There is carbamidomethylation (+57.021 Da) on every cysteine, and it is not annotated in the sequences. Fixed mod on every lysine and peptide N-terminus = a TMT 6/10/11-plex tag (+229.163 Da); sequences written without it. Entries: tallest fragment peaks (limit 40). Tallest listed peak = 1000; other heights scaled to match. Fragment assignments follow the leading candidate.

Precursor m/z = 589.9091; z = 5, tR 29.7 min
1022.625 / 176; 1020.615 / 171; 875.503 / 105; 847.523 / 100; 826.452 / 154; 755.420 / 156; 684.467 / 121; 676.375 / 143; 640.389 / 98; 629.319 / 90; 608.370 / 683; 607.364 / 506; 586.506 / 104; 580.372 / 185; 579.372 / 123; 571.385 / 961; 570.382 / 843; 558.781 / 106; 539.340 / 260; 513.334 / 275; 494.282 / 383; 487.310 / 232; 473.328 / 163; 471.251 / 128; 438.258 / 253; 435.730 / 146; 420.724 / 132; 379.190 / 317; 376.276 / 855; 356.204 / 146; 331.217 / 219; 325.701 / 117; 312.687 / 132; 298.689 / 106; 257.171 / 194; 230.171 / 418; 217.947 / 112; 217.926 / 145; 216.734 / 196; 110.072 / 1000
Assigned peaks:
m/z 376.276: y1 +K
m/z 513.334: y2 +H
m/z 257.171: y2++
m/z 325.701: y3++ +H
m/z 875.503: y5 +PQ
m/z 438.258: y5++
m/z 676.375: y9++
m/z 487.310: b3 +LSG
m/z 312.687: b4++ +H
m/z 356.204: b5++ +S
m/z 420.724: b6++ +E
m/z 558.781: b8++ +FE
m/z 586.506: prec-NH3^5
m/z 110.072: immonium H
m/z 230.171: whole tag
Top hit: LSGHSEFEAGNVHTDFIPQHHK (probable)
PTMs: only the fixed ones
Elemental formula: C126[13C]8H199N35[15N]2O38
Monoisotopic mass: 2944.4986 Da
Backbone bonds with an ion: 10 of 21
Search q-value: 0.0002
Protein's organism: Rattus norvegicus
Measured neutral mass: 2944.509 Da
Order not fixed by the main ion series: L1-G3, F7-E8, A9-H13, T14-I17, P18-Q19

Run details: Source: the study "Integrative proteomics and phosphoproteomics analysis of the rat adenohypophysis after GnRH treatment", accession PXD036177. The origin of the sample is Rattus norvegicus. Recorded for this sample: material: adenohypophysis; multiplexed conditions: negative control and GnRH (gonadorelin) treated. The protease here was trypsin. For these measurements the instrument was Q Exactive HF and fragmentation was done by HCD.